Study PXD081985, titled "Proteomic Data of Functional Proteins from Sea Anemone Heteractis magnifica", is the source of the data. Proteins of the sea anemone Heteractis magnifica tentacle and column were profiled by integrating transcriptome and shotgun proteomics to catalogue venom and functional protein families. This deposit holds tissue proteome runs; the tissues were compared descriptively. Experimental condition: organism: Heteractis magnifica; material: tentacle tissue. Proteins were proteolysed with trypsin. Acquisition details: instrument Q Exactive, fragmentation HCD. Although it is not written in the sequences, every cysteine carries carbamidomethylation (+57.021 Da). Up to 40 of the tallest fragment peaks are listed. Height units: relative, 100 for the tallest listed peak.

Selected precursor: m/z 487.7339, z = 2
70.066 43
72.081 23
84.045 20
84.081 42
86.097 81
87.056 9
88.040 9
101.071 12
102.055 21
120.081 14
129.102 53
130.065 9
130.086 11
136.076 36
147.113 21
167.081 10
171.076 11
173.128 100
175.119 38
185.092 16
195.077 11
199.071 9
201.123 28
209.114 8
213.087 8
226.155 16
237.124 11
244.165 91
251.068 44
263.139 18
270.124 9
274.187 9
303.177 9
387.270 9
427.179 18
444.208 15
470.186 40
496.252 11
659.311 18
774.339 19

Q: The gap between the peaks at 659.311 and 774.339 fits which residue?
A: Gap of 115.028 observed, consistent with residue mass 115.027 for aspartate (D).

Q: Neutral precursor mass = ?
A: Evaluating 2 × (m/z − 1.00728) gives 973.453 Da.

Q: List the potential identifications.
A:
- SLDYGYTR	0.98

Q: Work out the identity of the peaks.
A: y1 = 175.12; y4 = 496.25; y5 = 659.31; y6 = 774.34; y7++ = 444.21; b2 = 201.12; a2 = 173.13; immonium L/I = 86.10; immonium D = 88.04; immonium Y = 136.08

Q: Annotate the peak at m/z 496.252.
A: m/z: 496.252 | Ion: y4 | Description: the last 4 residues (GYTR), charge 1+